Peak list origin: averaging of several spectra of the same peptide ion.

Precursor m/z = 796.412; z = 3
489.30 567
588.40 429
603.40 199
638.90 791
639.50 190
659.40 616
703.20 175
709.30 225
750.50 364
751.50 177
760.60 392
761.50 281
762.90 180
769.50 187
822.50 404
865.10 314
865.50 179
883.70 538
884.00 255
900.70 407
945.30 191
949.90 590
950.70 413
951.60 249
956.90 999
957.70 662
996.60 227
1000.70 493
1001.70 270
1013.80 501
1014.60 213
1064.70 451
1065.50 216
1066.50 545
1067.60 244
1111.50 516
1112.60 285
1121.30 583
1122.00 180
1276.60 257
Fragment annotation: 489.30 = y4, 588.40 = y5, 659.40 = y6, 822.50 = y7, 1066.50 = y9, 1276.60 = y11, 638.90 = y11 2+, 603.40 = b5, 750.50 = b6, 996.60 = b8, 1111.50 = b9, 865.10 = b14 2+, 900.70 = b15 2+, 1000.70 = b17 2+, 1064.70 = b18 2+, 1121.30 = b19 2+, 884.00 = y15-H2O 2+, 949.90 = b16 2+ or y16 2+, 751.50 = b6 13C, 1067.60 = y9 13C, 1112.60 = b9 13C
Best candidate: KFDVLFM(ox)VDPIDEYAVTQLK
Probability correct: 99%
Mods: oxidation on M7 | Monoisotopic mass: 2386.2130 Da | Backbone bonds with an ion: 12 of 19 | Protein match: Heat shock protein 90 homolog (swo1, P41887)

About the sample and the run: Taxon: Schizosaccharomyces pombe. Tandem mass spectra were obtained by CID. The fragment scans are low resolution (about ±0.5 m/z).